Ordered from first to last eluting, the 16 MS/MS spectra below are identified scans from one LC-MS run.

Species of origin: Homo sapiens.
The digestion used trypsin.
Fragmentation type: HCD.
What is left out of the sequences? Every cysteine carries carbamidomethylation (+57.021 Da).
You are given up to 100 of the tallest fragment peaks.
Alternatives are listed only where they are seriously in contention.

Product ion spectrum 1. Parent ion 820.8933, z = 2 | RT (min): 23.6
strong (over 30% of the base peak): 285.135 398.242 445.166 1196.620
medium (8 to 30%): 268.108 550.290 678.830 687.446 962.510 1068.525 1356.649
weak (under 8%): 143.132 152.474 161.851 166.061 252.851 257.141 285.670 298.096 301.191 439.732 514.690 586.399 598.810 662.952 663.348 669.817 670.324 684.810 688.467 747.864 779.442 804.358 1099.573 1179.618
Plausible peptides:
1. FHCPHCDTVIARK (secure)
Elemental formula: C70H109N23O19S2; Bond coverage: 6 of 12
Peaks accounted for: y10 = 1196.62, b3 = 445.17, b2 = 285.14, y11 = 1356.65, y9^2 = 550.29, y8 = 962.51, y11^2 = 678.83, y6 = 687.45, y11-NH3^2 = 670.32, y9 = 1099.57, y11-H2O^2 = 669.82, a2 = 257.14, y10^2 = 598.81, y5 = 586.40, int. HC = 298.10

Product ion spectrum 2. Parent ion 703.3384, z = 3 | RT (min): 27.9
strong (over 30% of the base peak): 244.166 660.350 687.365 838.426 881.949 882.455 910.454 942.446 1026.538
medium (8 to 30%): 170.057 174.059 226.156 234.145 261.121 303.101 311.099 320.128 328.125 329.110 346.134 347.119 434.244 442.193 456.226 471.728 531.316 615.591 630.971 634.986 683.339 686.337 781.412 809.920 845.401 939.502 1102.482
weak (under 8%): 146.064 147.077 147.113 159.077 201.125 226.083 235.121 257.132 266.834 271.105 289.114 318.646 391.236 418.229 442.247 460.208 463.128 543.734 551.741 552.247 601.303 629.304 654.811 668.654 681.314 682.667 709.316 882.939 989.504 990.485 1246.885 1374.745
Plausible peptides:
1. [Carbamyl]-SGTGSGGSTPHISGPGPGRPSSK (probable)
Elemental formula: C85H138N30O33; Bond coverage: 12 of 22
Peaks accounted for: y11 = 1026.54, y18^2 = 838.43, y20^2 = 910.45, y19^2 isotope = 882.46, y14^2 = 687.37, y19^2 = 881.95, y17^2 = 809.92, y2 = 234.15, y10 = 939.50, b4-H2O = 328.13, b2-H2O = 170.06, a3 = 261.12, b4 = 346.13, y16^2 = 781.41, y1 = 147.11, y22^2 = 989.50, b3-H2O = 271.11, y4 = 418.23, b3 = 289.11

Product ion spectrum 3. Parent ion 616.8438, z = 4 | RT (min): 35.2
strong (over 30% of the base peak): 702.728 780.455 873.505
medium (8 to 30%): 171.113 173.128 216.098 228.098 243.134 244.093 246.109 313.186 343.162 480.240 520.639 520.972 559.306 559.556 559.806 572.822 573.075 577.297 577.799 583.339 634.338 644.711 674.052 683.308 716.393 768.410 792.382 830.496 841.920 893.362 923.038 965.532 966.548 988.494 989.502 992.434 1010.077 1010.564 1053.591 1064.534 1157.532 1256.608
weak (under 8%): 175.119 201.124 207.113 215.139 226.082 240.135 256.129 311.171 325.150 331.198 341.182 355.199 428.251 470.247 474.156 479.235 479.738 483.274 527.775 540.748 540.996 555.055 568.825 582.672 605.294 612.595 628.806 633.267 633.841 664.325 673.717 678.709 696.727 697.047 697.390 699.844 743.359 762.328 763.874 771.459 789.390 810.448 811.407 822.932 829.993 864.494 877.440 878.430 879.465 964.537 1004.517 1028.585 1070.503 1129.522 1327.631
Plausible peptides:
1. TGSISSSVSVPAKPERRPSLPPSK (probable)
Elemental formula: C106H182N32O35; Bond coverage: 10 of 23
Peaks accounted for: y14^2 = 780.46, y16^2 = 873.51, y20^3 = 702.73, y18^2 = 966.55, b3 = 246.11, y17^2 = 923.04, int. SI-CO = 173.13, y20^2 = 1053.59, b3-H2O = 228.10, y18^3 = 644.71, y14^3 isotope = 520.97, y3-H2O = 313.19, y19^3 isotope = 674.05, y14^3 = 520.64, y19^2 = 1010.08, y15^2 isotope = 830.50, y16^3 = 582.67, y19^3 = 673.72, y15^2 = 829.99, y3 = 331.20, int. SI = 201.12, b4-H2O = 341.18, y8-NH3 = 864.49, int. KPE = 355.20, y4 = 428.25

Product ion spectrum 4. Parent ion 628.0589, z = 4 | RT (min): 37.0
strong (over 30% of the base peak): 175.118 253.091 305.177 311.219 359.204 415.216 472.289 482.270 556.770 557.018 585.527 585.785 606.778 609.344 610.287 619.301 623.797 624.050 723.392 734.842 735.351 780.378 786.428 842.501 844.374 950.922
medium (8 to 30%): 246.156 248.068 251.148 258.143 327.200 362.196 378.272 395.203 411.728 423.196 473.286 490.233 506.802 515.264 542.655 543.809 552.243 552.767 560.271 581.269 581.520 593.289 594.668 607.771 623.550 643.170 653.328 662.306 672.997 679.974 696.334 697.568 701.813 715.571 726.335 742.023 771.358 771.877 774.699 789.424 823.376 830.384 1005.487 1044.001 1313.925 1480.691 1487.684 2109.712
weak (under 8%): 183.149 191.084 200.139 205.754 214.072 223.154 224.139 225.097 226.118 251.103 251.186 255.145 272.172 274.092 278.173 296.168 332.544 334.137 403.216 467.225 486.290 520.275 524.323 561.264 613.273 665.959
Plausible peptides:
1. AVDHEETPVRYSSSEVNHLSPR (secure)
Elemental formula: C106H165N33O38; Bond coverage: 11 of 21
Peaks accounted for: y4 = 472.29, y3 = 359.20, precursor-NH3^4 isotope = 624.05, b15^2 = 844.37, y5^2 = 305.18, precursor-NH3^4 = 623.80, y20^3 = 780.38, y6 = 723.39, b17^2 = 950.92, y20^4 = 585.53, y19^4 = 556.77, y1 = 175.12, y5 = 609.34, y19^4 isotope = 557.02, y18^3 = 696.33, y19^3 = 742.02, y6^2 = 362.20, y17^3 = 653.33, b18^3 = 679.97, b5 = 552.24, precursor-H2O^4 = 623.55, b4 = 423.20, y7^2 = 411.73, a3 = 258.14, y18^2 = 1044.00, b14-NH3^2 = 771.36, a4 = 395.20, y2 = 272.17, y7-NH3^2 = 403.22, y2-NH3 = 255.15, y5-H2O^2 = 296.17

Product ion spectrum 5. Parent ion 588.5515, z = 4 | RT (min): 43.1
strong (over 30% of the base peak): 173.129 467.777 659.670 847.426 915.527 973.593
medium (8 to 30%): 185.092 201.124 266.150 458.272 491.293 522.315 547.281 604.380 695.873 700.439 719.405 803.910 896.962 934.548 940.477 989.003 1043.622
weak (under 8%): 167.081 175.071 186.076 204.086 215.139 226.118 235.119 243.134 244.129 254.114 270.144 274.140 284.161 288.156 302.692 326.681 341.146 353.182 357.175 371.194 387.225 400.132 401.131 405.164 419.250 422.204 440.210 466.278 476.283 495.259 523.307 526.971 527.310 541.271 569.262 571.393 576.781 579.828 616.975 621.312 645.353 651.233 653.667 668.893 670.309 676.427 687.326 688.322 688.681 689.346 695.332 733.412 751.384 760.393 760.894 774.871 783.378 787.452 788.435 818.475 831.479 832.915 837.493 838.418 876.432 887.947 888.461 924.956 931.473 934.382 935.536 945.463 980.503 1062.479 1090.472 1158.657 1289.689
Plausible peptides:
1. SISSPSVSSETMDKPVDLSTRK (secure)
Elemental formula: C97H167N27O38S; Bond coverage: 17 of 21
Peaks accounted for: a2 = 173.13, y18^3 = 659.67, y15^2 = 847.43, y8 = 915.53, y17^2 = 940.48, y16^2 = 896.96, b2 = 201.12, y18^2 = 989.00, y5 = 604.38, y14^2 = 803.91, y12^2 = 695.87, int. SP = 185.09, y9 = 1043.62, y6 = 719.41, y9^2 = 522.32, y8^2 = 458.27, int. PSV-H2O = 266.15, y4 = 491.29, int. SP-H2O = 167.08, y13^2 isotope = 760.89, y13^2 = 760.39, y17-H2O^2 = 931.47, y10 = 1158.66, y11^2 = 645.35, int. SS = 175.07, y15-H2O^2 = 838.42, int. DK = 244.13, int. SPSV = 371.19, y7 = 818.48, int. PSV = 284.16, b4-H2O = 357.18, y10^2 = 579.83, y19^3 = 688.68, int. SVS = 274.14, b3-H2O = 270.14, y11 = 1289.69, y16-H2O^2 = 887.95, y13-H2O^2 = 751.38, b3 = 288.16, y5^2 = 302.69, int. SSET = 405.16

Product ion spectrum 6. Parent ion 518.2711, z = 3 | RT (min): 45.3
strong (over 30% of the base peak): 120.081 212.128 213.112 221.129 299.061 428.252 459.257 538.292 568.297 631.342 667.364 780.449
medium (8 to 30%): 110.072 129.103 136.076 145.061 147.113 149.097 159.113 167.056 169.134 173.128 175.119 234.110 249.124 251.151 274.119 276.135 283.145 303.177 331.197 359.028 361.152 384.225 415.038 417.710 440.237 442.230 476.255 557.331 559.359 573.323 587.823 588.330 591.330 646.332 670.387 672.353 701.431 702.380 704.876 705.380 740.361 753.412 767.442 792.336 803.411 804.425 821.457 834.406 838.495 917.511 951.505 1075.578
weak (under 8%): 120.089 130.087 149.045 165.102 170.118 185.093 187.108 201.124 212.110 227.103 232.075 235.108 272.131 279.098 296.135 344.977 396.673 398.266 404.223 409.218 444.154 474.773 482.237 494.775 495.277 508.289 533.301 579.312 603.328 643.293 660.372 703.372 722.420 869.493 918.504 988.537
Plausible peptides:
1. [Carbamyl]-TFSVSAHLVQHQR (secure)
Elemental formula: C67H105N23O20; Bond coverage: 12 of 12
Peaks accounted for: imm(F) = 120.08, y11^2 = 631.34, y5 = 667.36, y6 = 780.45, y9^2 = 538.29, y4 = 568.30, y7^2 = 459.26, y12^2 isotope = 705.38, y12^2 = 704.88, imm(H) = 110.07, y10^2 isotope = 588.33, y7 = 917.51, y4-NH3^2 = 276.14, y1 = 175.12, y10^2 = 587.82, b1 = 145.06, y3 = 440.24, y9 = 1075.58, b2-H2O = 274.12, b3-H2O = 361.15, y2 = 303.18, int. SAH = 296.14, y8^2 isotope = 495.28, int. SAHL = 409.22, y8^2 = 494.78, y8 = 988.54, y10-NH3^2 = 579.31, y3-NH3^2 = 212.11

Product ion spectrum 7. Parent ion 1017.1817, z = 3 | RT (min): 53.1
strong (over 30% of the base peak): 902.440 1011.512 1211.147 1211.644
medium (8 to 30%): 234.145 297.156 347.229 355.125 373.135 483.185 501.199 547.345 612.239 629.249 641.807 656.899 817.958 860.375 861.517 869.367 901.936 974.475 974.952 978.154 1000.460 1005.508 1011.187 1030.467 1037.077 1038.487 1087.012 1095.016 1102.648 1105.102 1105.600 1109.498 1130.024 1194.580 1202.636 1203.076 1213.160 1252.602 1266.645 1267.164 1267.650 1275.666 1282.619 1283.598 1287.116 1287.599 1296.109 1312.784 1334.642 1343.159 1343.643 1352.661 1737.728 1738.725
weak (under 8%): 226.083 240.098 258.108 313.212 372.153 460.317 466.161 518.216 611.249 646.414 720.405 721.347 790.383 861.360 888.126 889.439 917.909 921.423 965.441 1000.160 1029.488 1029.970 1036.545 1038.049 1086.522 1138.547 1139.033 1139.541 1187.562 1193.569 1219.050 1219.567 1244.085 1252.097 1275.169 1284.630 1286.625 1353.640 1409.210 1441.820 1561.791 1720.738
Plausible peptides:
1. ENEQQPDHTNRGTTEPLQISQVSLISK (secure)
Elemental formula: C127H209N39O48; Bond coverage: 16 of 26
Peaks accounted for: y22^2 isotope = 1211.64, precursor-NH3^3 = 1011.51, y22^2 = 1211.15, y12 = 1312.78, y2 = 234.15, precursor-H2O^3 = 1011.19, y20^2 isotope = 1105.60, b15^2 = 869.37, b18^2 = 1038.49, y8 = 861.52, y22-NH3^2 = 1202.64, b23-NH3^2 = 1287.12, b19^2 = 1095.02, b15 isotope = 1738.73, y5 = 547.35, b3-H2O = 355.13, b15-H2O^2 = 860.38, b5 = 629.25, b4-H2O = 483.19, y10 = 1102.65, y20^2 = 1105.10, y3 = 347.23, b20-NH3^2 = 1130.02, y23^2 isotope = 1275.67, b24-NH3^2 = 1343.64, b4 = 501.20, b15 = 1737.73, y12^2 = 656.90, b22^2 isotope = 1252.60, y23-NH3^2 = 1266.65, b24-H2O^2 = 1343.16, b18-NH3^2 isotope = 1030.47, b3 = 373.14, b20^2 = 1138.55, b23-H2O^2 = 1286.63, b5-H2O = 611.25, y23^2 = 1275.17, y6 = 646.41, b18-NH3^2 = 1029.97, b19-NH3^2 = 1086.52, y13 = 1441.82, int. EQ-H2O = 240.10, b18-H2O^2 = 1029.49, y4 = 460.32, b16^2 = 917.91, b21-H2O^2 = 1193.57, b2-H2O = 226.08, int. EQ = 258.11, int. NEQ = 372.15, b15-NH3 = 1720.74, b22^2 = 1252.10, b17-H2O^2 = 965.44

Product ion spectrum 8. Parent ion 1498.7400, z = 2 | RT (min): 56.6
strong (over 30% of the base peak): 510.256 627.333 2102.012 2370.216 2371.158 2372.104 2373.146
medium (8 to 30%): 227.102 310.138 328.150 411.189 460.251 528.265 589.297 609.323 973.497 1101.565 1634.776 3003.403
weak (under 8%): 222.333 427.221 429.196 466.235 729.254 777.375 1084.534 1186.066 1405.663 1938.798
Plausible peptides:
1. TPETVVPTAPELQASASTDQPVTSEPTSR (probable)
Elemental formula: C126H206N34O50; Bond coverage: 9 of 28
Peaks accounted for: b6 = 627.33, b5-H2O = 510.26, y4 = 460.25, b6-H2O = 609.32, b5 = 528.27, y9 = 973.50, b3 = 328.15, y10 = 1101.57, b3-H2O = 310.14, y5 = 589.30, b4-H2O = 411.19, int. PE = 227.10, y7 = 777.38, b4 = 429.20, y10-NH3 = 1084.53, int. PETV = 427.22

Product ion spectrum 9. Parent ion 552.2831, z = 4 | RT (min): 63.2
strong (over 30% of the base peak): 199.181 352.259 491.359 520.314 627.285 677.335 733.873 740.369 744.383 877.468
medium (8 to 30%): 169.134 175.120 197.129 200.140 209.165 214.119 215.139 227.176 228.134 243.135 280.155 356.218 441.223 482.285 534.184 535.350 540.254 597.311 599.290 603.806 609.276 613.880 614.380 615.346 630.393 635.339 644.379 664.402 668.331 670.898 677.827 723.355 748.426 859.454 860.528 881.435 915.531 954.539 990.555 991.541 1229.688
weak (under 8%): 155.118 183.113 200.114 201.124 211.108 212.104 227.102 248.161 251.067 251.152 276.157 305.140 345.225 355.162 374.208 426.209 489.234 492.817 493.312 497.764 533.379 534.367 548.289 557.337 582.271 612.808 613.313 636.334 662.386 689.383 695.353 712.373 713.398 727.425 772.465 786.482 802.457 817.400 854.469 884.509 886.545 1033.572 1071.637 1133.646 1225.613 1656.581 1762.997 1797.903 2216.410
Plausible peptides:
1. [Carbamyl]-RPENSLLEETLHFDHAVR (secure)
Elemental formula: C95H148N30O31; Bond coverage: 15 of 17
Peaks accounted for: b5 = 627.29, b6 = 740.37, y11^2 = 677.34, y12^2 = 733.87, y6 = 744.38, y7 = 881.44, y4 = 482.29, b5-H2O = 609.28, b4 = 540.25, y11-H2O^2 = 668.33, a5 = 599.29, int. LLE = 356.22, y7^2 = 441.22, y10-H2O^2 = 603.81, y5 = 597.31, y1 = 175.12, y10^2 isotope = 613.31, b1 = 200.11, y9^2 = 548.29, a6 = 712.37, y10^2 = 612.81, b3 = 426.21, b5-H2O^2 = 305.14, y3 = 345.23, y8^2 = 497.76

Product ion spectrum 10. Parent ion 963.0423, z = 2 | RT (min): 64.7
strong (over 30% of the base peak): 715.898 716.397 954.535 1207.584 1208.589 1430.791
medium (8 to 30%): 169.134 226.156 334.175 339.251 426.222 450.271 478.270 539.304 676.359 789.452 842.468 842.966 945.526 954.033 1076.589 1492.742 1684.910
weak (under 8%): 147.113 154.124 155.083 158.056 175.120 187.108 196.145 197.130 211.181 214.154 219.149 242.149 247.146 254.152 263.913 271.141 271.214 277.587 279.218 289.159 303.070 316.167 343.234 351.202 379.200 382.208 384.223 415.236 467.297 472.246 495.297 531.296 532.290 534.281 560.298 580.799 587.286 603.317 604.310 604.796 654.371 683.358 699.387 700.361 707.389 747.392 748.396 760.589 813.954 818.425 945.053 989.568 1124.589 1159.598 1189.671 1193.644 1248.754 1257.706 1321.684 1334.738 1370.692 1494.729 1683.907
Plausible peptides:
1. QIGPVPGSLSSLLHLHNR (secure)
Elemental formula: C85H141N27O24; Bond coverage: 12 of 17
Peaks accounted for: y13 = 1430.79, precursor-NH3^2 = 954.54, y13^2 isotope = 716.40, y13^2 = 715.90, precursor-H2O^2 = 954.03, y3 = 426.22, y5 = 676.36, y16^2 isotope = 842.97, y4 = 539.30, y9 = 1076.59, y16^2 = 842.47, y16 isotope = 1684.91, int. PV-CO = 169.13, b5-NH3 = 478.27, y6 = 789.45, y16 = 1683.91, int. GP = 155.08, a2 = 214.15, b2 = 242.15, y2 = 289.16, y13-NH3^2 = 707.39, y10 = 1189.67, int. GPVP = 351.20, a5 = 467.30, int. PV = 197.13, b5 = 495.30, y1 = 175.12, y8 = 989.57, b4-NH3 = 379.20, int. GPV = 254.15, y15^2 = 813.95

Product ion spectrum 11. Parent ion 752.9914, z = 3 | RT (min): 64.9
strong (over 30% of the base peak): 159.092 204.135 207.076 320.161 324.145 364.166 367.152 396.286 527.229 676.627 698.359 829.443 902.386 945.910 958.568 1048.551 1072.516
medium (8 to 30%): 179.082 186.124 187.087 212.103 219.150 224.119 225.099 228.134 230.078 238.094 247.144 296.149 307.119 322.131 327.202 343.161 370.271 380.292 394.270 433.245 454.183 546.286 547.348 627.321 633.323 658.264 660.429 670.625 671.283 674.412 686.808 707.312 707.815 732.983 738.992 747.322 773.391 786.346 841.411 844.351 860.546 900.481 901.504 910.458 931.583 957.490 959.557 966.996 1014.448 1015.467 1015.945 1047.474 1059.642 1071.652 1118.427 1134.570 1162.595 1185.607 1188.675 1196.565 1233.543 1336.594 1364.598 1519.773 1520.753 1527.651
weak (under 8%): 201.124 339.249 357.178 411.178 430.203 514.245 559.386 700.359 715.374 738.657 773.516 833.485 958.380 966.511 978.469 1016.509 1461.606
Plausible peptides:
1. [Carbamyl]-WHSGERPFVCNWMYCGK (secure)
Elemental formula: C100H137N29O26S3; Bond coverage: 11 of 16
Peaks accounted for: y15^2 = 945.91, y3 = 364.17, y4 = 527.23, imm(W) = 159.09, y16^3 = 676.63, y14^2 = 902.39, b2 = 367.15, y2 = 204.14, y6 = 844.35, y5 = 658.26, precursor-NH3^3 = 747.32, y8 = 1118.43, y16^2 = 1014.45, b11^2 isotope = 707.82, b11^2 = 707.31, y2-H2O = 186.12, b3 = 454.18, int. SGER = 430.20, y7 = 958.38, y11 = 1461.61

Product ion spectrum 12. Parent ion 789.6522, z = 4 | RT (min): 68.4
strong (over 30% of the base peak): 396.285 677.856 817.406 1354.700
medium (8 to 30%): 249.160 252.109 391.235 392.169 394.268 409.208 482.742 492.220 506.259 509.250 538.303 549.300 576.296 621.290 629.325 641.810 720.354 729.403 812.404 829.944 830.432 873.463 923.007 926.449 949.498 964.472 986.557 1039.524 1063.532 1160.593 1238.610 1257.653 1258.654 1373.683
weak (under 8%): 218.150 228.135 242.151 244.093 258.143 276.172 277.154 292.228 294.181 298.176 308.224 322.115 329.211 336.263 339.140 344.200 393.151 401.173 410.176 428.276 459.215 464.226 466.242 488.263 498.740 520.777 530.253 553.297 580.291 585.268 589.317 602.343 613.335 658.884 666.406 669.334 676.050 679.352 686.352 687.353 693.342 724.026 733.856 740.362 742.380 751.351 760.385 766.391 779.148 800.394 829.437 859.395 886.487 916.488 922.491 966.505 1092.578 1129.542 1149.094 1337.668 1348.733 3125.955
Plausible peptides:
1. [Carbamyl]-HASAVASKEDSWTLFKPPPVFPVDNSSAK (secure)
Elemental formula: C143H215N37O44; Bond coverage: 17 of 28
Peaks accounted for: y8 = 817.41, y13 = 1354.70, y13^2 = 677.86, y8^2 = 409.21, y12 isotope = 1258.65, y11 = 1160.59, y9 = 964.47, y12^2 = 629.33, y12 = 1257.65, y7 = 720.35, y5 = 506.26, y6 = 621.29, int. PPPVF = 538.30, y25^2 = 1373.68, b5 = 509.25, y9^2 = 482.74, int. PPPV = 391.24, y10 = 1063.53, b4-H2O = 392.17, y22^3 = 830.43, b2 = 252.11, int. FK = 276.17, int. AVA = 242.15, b4 = 410.18, b3 = 339.14, b6 = 580.29, y17^2 = 922.49, y13-NH3 = 1337.67, y8-NH3 = 800.39, y2 = 218.15, y13-NH3^2 = 669.33, int. KE = 258.14, int. PPV = 294.18

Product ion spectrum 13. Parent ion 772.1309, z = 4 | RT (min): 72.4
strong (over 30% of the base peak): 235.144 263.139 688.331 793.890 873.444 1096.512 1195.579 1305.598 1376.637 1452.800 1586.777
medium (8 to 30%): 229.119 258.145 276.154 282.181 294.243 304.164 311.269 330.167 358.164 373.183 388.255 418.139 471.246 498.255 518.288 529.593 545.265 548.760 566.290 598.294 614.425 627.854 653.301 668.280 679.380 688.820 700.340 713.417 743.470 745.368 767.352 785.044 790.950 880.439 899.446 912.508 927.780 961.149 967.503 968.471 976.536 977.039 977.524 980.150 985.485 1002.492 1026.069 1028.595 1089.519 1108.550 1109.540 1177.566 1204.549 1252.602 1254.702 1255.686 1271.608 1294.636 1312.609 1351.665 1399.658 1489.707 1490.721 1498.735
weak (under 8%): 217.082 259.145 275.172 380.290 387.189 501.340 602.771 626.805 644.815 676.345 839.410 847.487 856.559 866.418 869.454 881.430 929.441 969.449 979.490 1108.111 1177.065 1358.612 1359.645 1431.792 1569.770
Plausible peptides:
1. FGVSELVHLCEQVPIATDSEGKPWEEK via the M+1 peak (probable)
Elemental formula: C137H210N34O45S; Bond coverage: 16 of 26
Peaks accounted for: y14^2 = 793.89, y5 = 688.33, y14 = 1586.78, y12 = 1376.64, y11 = 1305.60, y7 = 873.44, y9 = 1089.52, y10 = 1204.55, y12^2 = 688.82, b12 = 1399.66, y24^3 = 927.78, int. PIA = 282.18, int. PIATD = 498.26, b13 = 1498.74, y2-H2O = 258.15, y2 = 276.15, y19^2 = 1108.55, b12^2 = 700.34, y20^2 isotope = 1177.57, y14^3 = 529.59, b3 = 304.16, y20^3 = 785.04, int. CEQ = 418.14, y13^2 = 745.37, b26^3 = 980.15, y13 isotope = 1490.72, y11^2 = 653.30, y8 = 1002.49, y9^2 = 545.27, b4-H2O = 373.18, int. SEL = 330.17, y13 = 1489.71, b11 = 1271.61, y12-H2O = 1358.61, int. SE = 217.08, b8 = 869.45, y3-H2O = 387.19, y20^2 = 1177.07, y14-NH3 = 1569.77, y10^2 = 602.77

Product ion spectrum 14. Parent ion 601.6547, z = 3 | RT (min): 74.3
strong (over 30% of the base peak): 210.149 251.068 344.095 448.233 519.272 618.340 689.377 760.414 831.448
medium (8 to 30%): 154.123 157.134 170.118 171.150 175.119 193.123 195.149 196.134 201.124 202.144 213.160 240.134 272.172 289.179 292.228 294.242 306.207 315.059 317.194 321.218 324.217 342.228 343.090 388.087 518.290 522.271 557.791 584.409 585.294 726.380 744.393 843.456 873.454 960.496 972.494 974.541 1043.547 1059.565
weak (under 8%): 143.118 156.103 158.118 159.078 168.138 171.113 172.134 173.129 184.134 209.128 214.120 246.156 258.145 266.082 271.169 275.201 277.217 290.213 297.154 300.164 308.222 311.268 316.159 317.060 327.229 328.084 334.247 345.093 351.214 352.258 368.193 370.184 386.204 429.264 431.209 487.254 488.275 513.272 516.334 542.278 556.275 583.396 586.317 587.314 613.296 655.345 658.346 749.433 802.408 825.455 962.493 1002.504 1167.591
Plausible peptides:
1. ASVGATSGLVEAAAVAMAAR (secure)
Elemental formula: C75H131N23O26S; Bond coverage: 15 of 19
Peaks accounted for: y5 = 519.27, y6 = 618.34, y7 = 689.38, y4 = 448.23, y8 = 760.41, y9 = 831.45, y10 = 960.50, int. LV = 213.16, y1 = 175.12, b11 = 972.49, y3 = 317.19, y11 = 1059.57, b10 = 843.46, b3-H2O = 240.13, b12 = 1043.55, b9 = 744.39, b9-H2O = 726.38, y2 = 246.16, int. GL-CO = 143.12, b5 = 386.20, int. GL = 171.11, b3 = 258.15, b5-H2O = 368.19, b14-H2O = 1167.59, b6 = 487.25, b4-H2O = 297.15, b10-H2O = 825.46, int. AAA = 214.12, y3-NH3 = 300.16, b8-H2O = 613.30, y4-NH3 = 431.21, b7-H2O = 556.28, b2 = 159.08

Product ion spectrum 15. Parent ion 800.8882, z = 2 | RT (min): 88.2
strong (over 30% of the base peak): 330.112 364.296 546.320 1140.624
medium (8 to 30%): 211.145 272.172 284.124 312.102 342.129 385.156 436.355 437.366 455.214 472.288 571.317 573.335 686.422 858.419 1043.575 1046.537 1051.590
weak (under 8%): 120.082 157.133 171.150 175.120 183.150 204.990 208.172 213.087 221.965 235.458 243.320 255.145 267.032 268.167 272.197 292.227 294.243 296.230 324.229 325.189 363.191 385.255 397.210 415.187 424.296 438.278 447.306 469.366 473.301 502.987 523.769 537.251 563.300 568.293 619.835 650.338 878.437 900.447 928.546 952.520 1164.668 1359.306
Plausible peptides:
1. [Gln->pyro-Glu]-QSMMPDELLTSLPR (secure)
Elemental formula: C68H113N17O23S2; Bond coverage: 10 of 13
Peaks accounted for: y10 = 1140.62, b3 = 330.11, y6 = 686.42, y5 = 573.34, y2 = 272.17, int. PDE = 342.13, y4 = 472.29, b3-H2O = 312.10, int. PDEL = 455.21, y9 = 1043.58, y8 = 928.55, y3 = 385.26, y2-NH3 = 255.15, y1 = 175.12

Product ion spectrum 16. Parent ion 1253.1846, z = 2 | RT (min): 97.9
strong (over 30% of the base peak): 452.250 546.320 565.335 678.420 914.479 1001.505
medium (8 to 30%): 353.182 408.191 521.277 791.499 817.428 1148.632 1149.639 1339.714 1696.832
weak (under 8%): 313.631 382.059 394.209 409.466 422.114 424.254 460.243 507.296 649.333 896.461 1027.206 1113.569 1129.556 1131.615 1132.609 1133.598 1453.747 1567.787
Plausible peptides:
1. QLQVLLLENNPLQSPPAQICTK via the M+1 peak (probable)
Elemental formula: C110H186N30O34S; Bond coverage: 11 of 21
Peaks accounted for: y8 = 914.48, b5-NH3 = 565.34, b6-NH3 = 678.42, b4-NH3 = 452.25, y9 = 1001.51, y12 = 1339.71, b3-NH3 = 353.18, b7-NH3 = 791.50, y3 = 408.19, y15 = 1696.83, y4 = 521.28, b10-NH3 isotope = 1149.64, b10-NH3 = 1148.63, y7 = 817.43, y5 = 649.33, y13 = 1453.75, int. PPAQI = 507.30, y10 = 1129.56, int. PPAQ = 394.21, y14 = 1567.79, y8-H2O = 896.46